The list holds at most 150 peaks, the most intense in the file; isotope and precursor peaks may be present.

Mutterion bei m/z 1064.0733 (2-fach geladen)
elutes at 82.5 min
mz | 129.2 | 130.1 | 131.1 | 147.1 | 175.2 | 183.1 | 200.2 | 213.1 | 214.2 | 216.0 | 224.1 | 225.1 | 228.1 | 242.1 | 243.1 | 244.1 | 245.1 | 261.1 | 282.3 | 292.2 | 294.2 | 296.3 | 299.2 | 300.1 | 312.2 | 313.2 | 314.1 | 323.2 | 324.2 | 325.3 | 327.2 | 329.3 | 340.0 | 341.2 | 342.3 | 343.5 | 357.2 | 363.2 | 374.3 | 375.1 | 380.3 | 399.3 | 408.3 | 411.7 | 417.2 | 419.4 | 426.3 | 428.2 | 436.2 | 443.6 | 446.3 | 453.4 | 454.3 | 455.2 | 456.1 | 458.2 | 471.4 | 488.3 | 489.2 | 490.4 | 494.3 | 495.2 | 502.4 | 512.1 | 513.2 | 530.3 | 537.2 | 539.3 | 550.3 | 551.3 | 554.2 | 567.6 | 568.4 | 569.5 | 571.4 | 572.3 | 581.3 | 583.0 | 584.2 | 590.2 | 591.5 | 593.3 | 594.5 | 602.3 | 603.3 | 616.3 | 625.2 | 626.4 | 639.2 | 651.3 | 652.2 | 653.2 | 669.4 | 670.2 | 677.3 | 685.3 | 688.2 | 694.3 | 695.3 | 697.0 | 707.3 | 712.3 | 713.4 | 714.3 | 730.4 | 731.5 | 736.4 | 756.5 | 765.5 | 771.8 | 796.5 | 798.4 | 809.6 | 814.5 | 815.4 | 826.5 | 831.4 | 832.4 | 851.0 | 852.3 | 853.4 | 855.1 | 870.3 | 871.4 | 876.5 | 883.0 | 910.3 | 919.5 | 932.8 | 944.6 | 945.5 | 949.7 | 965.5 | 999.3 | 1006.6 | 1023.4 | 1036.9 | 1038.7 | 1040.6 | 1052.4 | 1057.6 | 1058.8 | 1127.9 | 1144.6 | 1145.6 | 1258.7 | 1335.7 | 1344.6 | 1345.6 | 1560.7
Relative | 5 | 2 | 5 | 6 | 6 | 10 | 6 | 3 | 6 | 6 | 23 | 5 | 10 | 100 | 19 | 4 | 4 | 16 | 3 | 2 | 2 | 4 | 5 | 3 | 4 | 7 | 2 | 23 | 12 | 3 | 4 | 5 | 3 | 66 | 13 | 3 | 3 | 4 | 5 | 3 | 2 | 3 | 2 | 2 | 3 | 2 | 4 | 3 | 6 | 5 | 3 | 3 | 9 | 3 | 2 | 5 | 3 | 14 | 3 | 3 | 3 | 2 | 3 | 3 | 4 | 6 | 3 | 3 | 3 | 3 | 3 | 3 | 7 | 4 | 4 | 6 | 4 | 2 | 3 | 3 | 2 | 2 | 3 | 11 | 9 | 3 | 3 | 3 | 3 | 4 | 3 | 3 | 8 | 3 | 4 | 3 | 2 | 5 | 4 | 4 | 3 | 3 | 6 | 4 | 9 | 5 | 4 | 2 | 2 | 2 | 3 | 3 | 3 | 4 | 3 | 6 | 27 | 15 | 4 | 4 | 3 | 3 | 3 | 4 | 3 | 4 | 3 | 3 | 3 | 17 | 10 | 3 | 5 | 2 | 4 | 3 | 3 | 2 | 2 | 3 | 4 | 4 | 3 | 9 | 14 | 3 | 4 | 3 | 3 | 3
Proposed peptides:
#1 [Acetyl]-AQVINTNSLSLLTQNNLNK (80%)
#2 [Acetyl]-AQVINTNSLSLITQNNINK (20%)
The sequence fits with Ile and with Leu.
Precursor neutral mass: 2126.132 Da
Assignments for the leading candidate: b2 = 242.1, b3 = 341.2, y7 = 831.4, b3-H2O = 323.2, b2-H2O = 224.1, y8 = 944.6, y2 = 261.1, y7+i = 832.4, y4 = 488.3, y5 = 602.3, y8+i = 945.5, b4 = 454.3, y6 = 730.4, y10 = 1144.6, b6 = 669.4, a3 = 313.2, b5 = 568.4, b4-H2O = 436.2, a2 = 214.2, y1 = 147.1, y6+i = 731.5, b9-H2O = 965.5, y3 = 374.3, b6-H2O = 651.3, y7-NH3 = 814.5, a4 = 426.3, y9 = 1057.6, b4+i = 455.2, b6+i = 670.2, y4+i = 489.2, b10-H2O = 1052.4, b5-NH3 = 551.3, b8 = 870.3, b5-H2O = 550.3, b7-H2O = 765.5

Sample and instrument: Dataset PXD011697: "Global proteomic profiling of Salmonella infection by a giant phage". Conditions of this sample: organism: Salmonella enterica serovar Typhimurium; material: cells; medium: M9CA medium with glucose. The protease here was trypsin. The instrument in this experiment was Orbitrap Fusion Lumos. MS2 resolution: low (0.5 m/z tolerance).